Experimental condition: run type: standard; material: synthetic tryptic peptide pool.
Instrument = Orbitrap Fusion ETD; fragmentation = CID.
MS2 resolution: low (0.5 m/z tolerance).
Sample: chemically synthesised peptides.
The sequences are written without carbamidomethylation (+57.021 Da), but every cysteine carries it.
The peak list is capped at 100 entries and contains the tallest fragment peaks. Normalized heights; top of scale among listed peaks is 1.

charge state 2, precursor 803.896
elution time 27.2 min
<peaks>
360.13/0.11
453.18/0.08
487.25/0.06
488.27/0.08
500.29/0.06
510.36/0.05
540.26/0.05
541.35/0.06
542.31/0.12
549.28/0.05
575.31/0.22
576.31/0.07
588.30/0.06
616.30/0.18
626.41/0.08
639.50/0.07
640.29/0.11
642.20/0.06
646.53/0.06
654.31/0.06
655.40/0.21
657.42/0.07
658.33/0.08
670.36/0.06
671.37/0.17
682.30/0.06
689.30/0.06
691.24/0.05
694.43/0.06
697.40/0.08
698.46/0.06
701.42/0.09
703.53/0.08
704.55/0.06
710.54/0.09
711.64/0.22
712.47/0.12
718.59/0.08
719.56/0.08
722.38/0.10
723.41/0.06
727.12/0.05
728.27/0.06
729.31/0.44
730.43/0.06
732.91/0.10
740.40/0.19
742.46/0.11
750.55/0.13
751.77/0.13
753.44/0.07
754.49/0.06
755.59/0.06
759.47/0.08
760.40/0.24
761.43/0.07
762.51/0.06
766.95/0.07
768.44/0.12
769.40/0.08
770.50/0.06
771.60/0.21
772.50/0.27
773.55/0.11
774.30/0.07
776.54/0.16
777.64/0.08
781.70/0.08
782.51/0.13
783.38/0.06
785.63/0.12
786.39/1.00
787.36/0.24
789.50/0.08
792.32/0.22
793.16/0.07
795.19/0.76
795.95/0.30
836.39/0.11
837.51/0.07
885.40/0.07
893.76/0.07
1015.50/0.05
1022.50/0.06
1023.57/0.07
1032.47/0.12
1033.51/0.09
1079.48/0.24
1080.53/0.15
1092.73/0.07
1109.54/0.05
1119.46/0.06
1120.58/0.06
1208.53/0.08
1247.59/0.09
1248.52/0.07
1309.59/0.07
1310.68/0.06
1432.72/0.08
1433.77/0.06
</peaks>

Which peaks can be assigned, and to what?
y3+ = 360.13 | y4+ = 488.27 | y5+ = 575.31 | y6+ = 722.38 | y7+ = 836.39 | y9+ = 1022.50 | y10+ = 1079.48 | y11+ = 1208.53 | y12+ = 1309.59 | y12++ = 655.40 | y14++ = 768.44 | b9+ = 885.40 | b10+ = 1032.47 | b11+ = 1119.46 | b12+ = 1247.59 | b14+ = 1432.72 | b5-H2O+ = 510.36 | b8-H2O+ = 753.44 | b10-NH3+ = 1015.50 | a5+ = 500.29 | p-H2O++ = 795.19 | y5+ isotope = 576.31 | y6+ isotope = 723.41 | y7+ isotope = 837.51 | b10+ isotope = 1033.51 | y10+ isotope = 1080.53 | b12+ isotope = 1248.52 | y12+ isotope = 1310.68 | b14+ isotope = 1433.77

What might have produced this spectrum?
* AIITEGGENFSQGQR (prob. 0.99)

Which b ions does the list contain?
b9, b10, b11, b12 and b14.

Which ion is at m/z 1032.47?
The ion at m/z 1032.47 is b10+, corresponding to the first 10 residues (AIITEGGENF), charge 1+.